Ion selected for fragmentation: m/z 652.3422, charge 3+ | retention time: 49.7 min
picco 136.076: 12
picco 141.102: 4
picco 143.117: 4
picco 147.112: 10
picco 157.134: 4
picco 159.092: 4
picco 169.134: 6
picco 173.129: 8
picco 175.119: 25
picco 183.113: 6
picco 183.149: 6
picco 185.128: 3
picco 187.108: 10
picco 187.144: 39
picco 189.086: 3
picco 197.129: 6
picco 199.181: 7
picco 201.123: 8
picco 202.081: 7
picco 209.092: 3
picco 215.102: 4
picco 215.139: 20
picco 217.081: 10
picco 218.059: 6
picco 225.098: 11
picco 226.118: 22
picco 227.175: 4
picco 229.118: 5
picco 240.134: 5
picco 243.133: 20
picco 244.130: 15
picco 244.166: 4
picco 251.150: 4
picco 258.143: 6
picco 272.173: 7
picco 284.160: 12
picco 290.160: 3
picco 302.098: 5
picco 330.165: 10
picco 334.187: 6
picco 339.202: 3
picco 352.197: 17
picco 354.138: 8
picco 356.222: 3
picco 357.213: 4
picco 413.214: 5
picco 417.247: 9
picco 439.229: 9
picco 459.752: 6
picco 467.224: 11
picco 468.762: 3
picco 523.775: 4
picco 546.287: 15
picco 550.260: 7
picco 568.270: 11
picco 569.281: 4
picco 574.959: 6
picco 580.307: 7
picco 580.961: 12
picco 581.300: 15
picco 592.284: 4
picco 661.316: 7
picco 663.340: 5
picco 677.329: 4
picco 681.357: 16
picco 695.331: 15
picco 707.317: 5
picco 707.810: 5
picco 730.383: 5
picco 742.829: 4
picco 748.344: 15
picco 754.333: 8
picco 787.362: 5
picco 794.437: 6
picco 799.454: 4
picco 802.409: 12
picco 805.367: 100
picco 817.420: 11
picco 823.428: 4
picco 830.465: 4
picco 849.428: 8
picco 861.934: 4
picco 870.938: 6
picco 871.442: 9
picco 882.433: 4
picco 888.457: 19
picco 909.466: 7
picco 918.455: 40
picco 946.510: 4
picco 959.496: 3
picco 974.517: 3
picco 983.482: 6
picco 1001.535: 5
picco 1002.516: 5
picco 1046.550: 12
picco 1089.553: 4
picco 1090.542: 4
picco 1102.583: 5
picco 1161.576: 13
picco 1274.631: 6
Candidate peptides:
- TIHSEIIDKIGSDEIER (0.99)
Modifications: none
Elemental formula: C83H139N23O31
Calculated monoisotopic mass: 1954.0007 Da
Intensity explained: 65%
Neutral mass: 1954.005 Da
Order not fixed by the main ion series: T1-I2, I15-E16
Fragment matches: 805.367 = y7, 918.455 = y8, 187.144 = a2, 175.119 = y1, 215.139 = b2, 243.133 = internal-EI, 352.197 = b3, 681.357 = b6, 581.300 = y10^2, 244.130 = internal-DK, 546.287 = y4, 748.344 = y6, 1161.576 = y10, 580.961 = y15^3, 802.409 = y14^2, 1046.550 = y9, 568.270 = b5, 225.098 = internal-HS, 817.420 = b15-H2O^2, 467.224 = internal-IHSE, 217.081 = internal-SE, 330.165 = internal-SEI, 871.442 = y15^2 M+1, 417.247 = y3, 439.229 = b4, 354.138 = internal-HSE, 201.123 = internal-ID-CO, 909.466 = b8, 661.316 = y5, 550.260 = b5-H2O, 199.181 = internal-II-CO, 794.437 = b7, 870.938 = y15^2, 258.143 = internal-IGS, 197.129 = b2-H2O, 334.187 = b3-H2O, 240.134 = internal-IGS-H2O, 663.340 = b6-H2O, 787.362 = y7-H2O, 229.118 = internal-ID, 861.934 = y15-H2O^2, 251.150 = internal-IH, 882.433 = b16-NH3^2, 227.175 = internal-II, 357.213 = internal-IDK, 523.775 = y9^2, 189.086 = internal-SE-CO

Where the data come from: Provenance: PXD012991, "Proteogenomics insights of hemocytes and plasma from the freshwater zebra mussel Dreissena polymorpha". Source organism: Dreissena polymorpha. Proteolysis was carried out with trypsin. For these measurements the instrument was Q Exactive.